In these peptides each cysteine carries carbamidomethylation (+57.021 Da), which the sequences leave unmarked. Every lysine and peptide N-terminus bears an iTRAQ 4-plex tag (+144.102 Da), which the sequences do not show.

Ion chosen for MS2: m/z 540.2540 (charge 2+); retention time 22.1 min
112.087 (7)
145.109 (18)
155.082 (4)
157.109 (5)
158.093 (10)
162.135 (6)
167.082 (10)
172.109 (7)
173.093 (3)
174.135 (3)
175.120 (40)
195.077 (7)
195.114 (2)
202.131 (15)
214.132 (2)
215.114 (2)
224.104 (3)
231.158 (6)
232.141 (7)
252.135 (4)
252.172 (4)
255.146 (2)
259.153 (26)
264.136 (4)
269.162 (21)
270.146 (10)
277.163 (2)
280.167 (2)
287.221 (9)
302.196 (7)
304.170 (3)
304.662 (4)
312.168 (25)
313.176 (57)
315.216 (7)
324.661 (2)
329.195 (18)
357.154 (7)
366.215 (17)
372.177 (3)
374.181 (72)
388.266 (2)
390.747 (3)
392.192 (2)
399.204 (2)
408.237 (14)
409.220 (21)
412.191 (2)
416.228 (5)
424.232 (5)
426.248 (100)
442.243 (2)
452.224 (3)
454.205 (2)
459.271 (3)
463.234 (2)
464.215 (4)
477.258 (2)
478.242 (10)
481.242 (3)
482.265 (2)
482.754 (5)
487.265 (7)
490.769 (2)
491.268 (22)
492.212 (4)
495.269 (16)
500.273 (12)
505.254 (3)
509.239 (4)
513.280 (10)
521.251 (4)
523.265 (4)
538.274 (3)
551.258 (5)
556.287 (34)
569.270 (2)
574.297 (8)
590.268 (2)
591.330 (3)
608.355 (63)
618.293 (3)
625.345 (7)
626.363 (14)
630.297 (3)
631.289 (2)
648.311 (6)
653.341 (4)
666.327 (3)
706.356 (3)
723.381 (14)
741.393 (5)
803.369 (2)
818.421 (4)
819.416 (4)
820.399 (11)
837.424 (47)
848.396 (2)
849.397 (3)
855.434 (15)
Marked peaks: 112.09 imm. R-NH3 | 145.11 cleaved tag | 155.08 internal PG | 157.11 y1-H2O | 158.09 y1-NH3 | 175.12 y1 | 195.11 internal PP | 214.13 y2-H2O | 215.11 y2-NH3 | 231.16 a1 | 232.14 y2 | 252.14 internal PPG | 259.15 b1 | 312.17 y3-NH3 | 329.20 y3 | 357.15 b2-NH3 | 374.18 b2 | 408.24 y4-H2O | 409.22 y4-NH3 | 426.25 y4 | 459.27 a3 | 487.27 b3 | 491.27 precursor-H3PO4^2 | 495.27 y5-H3PO4 | 556.29 b4-H3PO4 | 608.36 y6-H3PO4 | 653.34 b5-H3PO4 | 723.38 y7-H3PO4
Proposed peptides:
1) NDIS(ph)PPGR [99%]
Modifications: phosphorylation on S4; Formula: C39[13C]3H71N13[15N]O17P; Monoisotopic mass: 1078.4930 Da; Error: +0.4 ppm; Intensity explained: 54%; Protein: DNA excision repair protein ERCC-6-like (ERCC6L, Q2NKX8); Taxon: Homo sapiens; Precursor neutral mass: 1078.493 Da; Residues whose order the peaks leave open: none

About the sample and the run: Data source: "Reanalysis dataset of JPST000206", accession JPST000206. Taxon: Homo sapiens. The sample: strain: HCT116; material: cells; extract: IMAC phosphopeptide enrichment; itraq mix: metastatic clone (116, 117) and non-metastatic parent clone (114, 115). The digesting enzyme was trypsin. Data acquired on LTQ Orbitrap Velos.